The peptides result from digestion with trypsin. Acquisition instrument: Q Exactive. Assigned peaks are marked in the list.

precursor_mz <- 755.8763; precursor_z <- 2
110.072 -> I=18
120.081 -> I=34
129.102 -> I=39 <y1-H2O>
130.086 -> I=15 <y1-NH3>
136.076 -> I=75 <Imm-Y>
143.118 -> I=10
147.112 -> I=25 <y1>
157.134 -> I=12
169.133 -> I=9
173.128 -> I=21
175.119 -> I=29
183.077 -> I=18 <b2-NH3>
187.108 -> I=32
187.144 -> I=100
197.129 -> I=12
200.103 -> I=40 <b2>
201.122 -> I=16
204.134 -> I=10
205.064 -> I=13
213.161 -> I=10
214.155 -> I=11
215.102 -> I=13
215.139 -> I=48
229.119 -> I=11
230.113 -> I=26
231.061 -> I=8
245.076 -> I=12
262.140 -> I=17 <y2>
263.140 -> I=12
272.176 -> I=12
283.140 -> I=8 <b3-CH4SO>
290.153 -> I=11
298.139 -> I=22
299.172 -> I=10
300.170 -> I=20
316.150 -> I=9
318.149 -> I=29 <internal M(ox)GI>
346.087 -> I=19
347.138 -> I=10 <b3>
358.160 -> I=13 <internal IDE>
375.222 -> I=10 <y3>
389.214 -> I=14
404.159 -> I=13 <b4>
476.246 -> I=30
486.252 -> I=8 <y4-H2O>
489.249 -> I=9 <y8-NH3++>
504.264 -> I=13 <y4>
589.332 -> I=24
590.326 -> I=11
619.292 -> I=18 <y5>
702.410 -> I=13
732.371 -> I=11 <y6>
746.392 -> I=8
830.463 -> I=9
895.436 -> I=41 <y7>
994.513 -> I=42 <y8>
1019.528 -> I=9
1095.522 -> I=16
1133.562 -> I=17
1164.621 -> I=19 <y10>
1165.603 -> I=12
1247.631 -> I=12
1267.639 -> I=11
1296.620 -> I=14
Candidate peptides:
  AQM(ox)GIVYIDEIDK (confidence 99%)
Formula: C66H107N15O23S
Theoretical neutral mass: 1509.7385 Da
Mass error: -0.3 ppm
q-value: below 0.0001
Order not shown by the fragments: A1-Q2